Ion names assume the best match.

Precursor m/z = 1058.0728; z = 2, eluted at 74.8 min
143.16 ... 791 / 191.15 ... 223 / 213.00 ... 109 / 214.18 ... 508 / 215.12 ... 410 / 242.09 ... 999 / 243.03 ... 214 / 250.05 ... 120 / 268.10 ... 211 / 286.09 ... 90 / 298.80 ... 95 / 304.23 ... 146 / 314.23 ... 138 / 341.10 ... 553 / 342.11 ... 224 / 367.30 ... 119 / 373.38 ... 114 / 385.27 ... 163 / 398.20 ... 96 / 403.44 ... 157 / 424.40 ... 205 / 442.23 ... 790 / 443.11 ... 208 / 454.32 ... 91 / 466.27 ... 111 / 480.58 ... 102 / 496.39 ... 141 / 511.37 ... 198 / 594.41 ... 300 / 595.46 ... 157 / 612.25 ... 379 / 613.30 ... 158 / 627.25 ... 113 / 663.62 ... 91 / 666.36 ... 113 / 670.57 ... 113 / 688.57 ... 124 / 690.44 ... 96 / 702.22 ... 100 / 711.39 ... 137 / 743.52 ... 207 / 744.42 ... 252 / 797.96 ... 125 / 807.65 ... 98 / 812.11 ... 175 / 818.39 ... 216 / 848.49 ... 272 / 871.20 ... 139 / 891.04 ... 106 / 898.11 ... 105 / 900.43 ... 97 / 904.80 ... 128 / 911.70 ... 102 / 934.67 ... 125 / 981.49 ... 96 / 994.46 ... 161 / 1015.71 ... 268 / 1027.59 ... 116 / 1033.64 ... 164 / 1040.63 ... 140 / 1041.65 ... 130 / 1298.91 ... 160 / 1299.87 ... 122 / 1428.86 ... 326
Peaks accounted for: y2+ +TA 191.15, y3+ +L 304.23, y15++ 743.52, b2+ +(+57.02)-IA 242.09, b3+ +V 341.10, b4+ +T 442.23, b8+ 818.39, y3-H2O+ 286.09, b6-H2O+ 612.25, a1+ 143.16, a2+ 214.18, b4+ isotope 443.11, b6-H2O+ isotope 613.30
Leading candidate: (+57.02)-IAVTSTMGPGVKVEPSTVLTA
Conf.: 75%
Could also be: nothing close
Precursor neutral mass: 2114.131 Da

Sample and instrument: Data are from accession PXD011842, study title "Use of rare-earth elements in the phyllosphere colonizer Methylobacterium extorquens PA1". The sample comes from Methylorubrum extorquens PA1. Recorded for this sample: strain: PA1; material: bacterial cells. Peptides were generated by digestion with trypsin. Which instrument and fragmentation? Orbitrap Fusion and HCD. Fragment m/z values are accurate only to about 0.5.